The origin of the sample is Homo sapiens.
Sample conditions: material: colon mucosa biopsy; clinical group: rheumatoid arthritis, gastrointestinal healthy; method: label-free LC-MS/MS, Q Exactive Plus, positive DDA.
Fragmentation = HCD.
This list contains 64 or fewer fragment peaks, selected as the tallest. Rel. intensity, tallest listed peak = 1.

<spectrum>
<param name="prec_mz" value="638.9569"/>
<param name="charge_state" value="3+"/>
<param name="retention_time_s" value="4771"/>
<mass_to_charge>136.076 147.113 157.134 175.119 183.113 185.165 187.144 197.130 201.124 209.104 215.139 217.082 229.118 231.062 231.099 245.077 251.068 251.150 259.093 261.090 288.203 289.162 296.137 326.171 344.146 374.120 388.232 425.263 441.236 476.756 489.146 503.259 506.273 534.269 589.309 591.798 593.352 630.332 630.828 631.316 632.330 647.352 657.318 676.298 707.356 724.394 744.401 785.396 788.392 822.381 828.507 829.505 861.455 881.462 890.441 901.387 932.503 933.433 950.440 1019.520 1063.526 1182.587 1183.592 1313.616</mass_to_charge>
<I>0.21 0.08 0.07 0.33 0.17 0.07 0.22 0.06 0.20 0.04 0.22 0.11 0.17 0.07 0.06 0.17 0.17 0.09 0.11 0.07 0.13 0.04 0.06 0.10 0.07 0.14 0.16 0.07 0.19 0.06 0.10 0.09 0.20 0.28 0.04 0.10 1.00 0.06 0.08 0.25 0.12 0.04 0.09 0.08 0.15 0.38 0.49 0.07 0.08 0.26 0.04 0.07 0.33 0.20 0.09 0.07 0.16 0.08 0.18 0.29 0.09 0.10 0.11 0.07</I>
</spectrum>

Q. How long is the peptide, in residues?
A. 16 amino acid residues.

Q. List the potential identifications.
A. LDDEEMYSAHMPAHLR [0.99]

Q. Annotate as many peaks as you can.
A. 175.12 [y1 +R] | 288.20 [y2 +L] | 425.26 [y3 +H] | 593.35 [y5 +PA] | 724.39 [y6 +M] | 861.46 [y7 +H] | 1019.52 [y9 +SA] | 1182.59 [y10 +Y] | 591.80 [y10(2+)] | 1313.62 [y11 +M] | 657.32 [y11(2+)] | 901.39 [y15(2+)] | 229.12 [b2 +LD] | 344.15 [b3 +D] | 201.12 [a2] | 209.10 [int AH] | 217.08 [int DE-CO] | 231.06 [int DD] | 231.10 [int EE-CO] | 245.08 [int DE] | 251.15 [int HL] | 259.09 [int EE] | 261.09 [int EM] | 296.14 [int SAH] | 374.12 [int DEE] | 489.15 [int DDEE] | 136.08 [immonium Y] | 1183.59 [y10 M+1]

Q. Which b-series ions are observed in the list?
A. b2 and b3.